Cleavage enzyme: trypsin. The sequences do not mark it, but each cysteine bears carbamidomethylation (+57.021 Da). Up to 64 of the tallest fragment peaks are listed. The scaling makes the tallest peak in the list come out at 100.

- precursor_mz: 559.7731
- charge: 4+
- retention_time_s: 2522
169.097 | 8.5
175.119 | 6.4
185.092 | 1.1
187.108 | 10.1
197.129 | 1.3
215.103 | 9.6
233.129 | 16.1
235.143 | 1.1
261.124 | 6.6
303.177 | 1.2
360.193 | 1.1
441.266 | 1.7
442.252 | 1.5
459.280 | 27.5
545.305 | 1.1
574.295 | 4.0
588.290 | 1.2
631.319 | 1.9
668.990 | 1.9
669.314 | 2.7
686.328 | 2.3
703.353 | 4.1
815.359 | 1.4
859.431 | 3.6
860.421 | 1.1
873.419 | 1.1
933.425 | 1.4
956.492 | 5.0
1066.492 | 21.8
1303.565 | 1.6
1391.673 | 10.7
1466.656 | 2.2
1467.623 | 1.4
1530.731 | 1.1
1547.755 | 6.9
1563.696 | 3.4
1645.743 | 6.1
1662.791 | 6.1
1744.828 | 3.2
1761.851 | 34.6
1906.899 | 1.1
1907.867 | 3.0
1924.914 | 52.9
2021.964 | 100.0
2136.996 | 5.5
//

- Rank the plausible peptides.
  VDPYVDRPLDSFEEDQRR (very strong, 99%)

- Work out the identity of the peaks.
  y16: 2021.964
y15: 1924.914
y14: 1761.851
y3: 459.280
y8: 1066.492
int. PY-CO: 233.129
a2: 187.108
b2: 215.103
y12: 1547.755
int. PY: 261.124
y1: 175.119
b14-NH3: 1645.743
y17: 2136.996
y5: 703.353
y14-NH3: 1744.828
y5-NH3: 686.328
int. PYVDR: 631.319
y3-H2O: 441.266
y3-NH3: 442.252
y6-NH3: 815.359
int. PYV: 360.193
y12-NH3: 1530.731
y15-H2O: 1906.899

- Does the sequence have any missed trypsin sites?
  1: after R17.

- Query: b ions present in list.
  b2.

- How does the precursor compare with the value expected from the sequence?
  The m/z calculates to 559.7712, so the error is +3.4 ppm.